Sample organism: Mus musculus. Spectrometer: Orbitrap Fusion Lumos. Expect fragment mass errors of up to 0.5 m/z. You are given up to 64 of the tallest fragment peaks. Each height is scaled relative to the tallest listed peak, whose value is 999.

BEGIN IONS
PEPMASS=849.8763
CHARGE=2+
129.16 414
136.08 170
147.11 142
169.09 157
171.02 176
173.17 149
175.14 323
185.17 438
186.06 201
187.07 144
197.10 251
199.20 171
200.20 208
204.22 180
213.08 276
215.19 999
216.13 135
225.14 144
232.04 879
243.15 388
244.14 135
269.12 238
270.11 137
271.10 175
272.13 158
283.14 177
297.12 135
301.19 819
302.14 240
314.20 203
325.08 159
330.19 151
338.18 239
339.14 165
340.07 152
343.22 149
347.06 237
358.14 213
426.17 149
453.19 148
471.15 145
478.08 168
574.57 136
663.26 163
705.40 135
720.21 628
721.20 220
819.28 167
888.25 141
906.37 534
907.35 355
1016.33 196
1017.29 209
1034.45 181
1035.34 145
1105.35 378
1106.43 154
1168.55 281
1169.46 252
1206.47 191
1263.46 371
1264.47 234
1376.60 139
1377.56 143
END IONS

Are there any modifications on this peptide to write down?
Yes, the peptide is modified: phosphorylation on T5.

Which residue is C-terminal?
Arginine, R.

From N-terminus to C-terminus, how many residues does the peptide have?
16 residues long.

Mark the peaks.
| m/z | ion |
|---|---|
| 175.14 | y1+ |
| 215.19 | a2+ |
| 225.14 | b2-H2O+ |
| 232.04 | y2+ |
| 243.15 | b2+ |
| 338.18 | b3-H2O+ |
| 347.06 | y3+ |
| 663.26 | y6+ |
| 720.21 | y7+ |
| 721.20 | y7+ M+1 |
| 819.28 | y8+ |
| 906.37 | y9+ |
| 907.35 | y9+ M+1 |
| 1016.33 | y10-H2O+ |
| 1034.45 | y10+ |
| 1035.34 | y10+ M+1 |
| 1105.35 | y11+ |
| 1106.43 | y11+ M+1 |

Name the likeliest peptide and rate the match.
EILGT(ph)AQSVGCNVDGR [0.99]

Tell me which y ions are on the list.
y1, y2, y3, y6, y7, y8, y9, y10 and y11.

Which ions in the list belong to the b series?
b2.

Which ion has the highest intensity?
The peak at m/z 215.19 is assigned to a2+, which represents the first 2 residues (EI), charge 1+, minus CO.

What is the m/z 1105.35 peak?
m/z: 1105.35 | Ion: y11+ | Description: the last 11 residues (AQSVGCNVDGR), charge 1+